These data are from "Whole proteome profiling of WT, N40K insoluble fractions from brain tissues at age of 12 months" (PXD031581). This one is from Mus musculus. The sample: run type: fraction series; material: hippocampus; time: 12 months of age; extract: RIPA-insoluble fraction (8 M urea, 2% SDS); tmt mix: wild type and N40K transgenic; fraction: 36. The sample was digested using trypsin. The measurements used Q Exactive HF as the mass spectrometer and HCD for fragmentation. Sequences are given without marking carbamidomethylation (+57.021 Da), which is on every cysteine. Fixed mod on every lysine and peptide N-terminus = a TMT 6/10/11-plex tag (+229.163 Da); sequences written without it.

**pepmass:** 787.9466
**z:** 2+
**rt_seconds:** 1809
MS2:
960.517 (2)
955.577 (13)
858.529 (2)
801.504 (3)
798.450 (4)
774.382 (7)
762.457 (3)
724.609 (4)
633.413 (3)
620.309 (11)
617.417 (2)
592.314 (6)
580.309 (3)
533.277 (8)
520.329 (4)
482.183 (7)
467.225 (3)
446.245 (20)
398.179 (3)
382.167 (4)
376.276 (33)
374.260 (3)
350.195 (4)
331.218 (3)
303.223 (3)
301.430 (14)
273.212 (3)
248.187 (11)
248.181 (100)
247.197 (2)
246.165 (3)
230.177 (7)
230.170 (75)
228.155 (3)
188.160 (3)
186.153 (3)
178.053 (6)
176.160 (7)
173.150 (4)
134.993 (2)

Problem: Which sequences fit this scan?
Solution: TDSSPGPSQIK
Confidence in the match: 0.99

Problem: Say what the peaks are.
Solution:
- 230.170: cleaved tag
- 303.223: a1
- 331.218: b1
- 376.276: y1
- 446.245: b2
- 467.225: internal PGPSQ
- 533.277: b3
- 580.309: internal PGPSQI
- 592.314: a4
- 617.417: y3
- 620.309: b4
- 774.382: b6
- 801.504: y5
- 858.529: y6
- 955.577: y7

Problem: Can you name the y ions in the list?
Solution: y1, y3, y5, y6 and y7.

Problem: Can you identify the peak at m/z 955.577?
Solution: The peak at m/z 955.577 comes from y7, that is, the last 7 residues (PGPSQIK), charge 1+.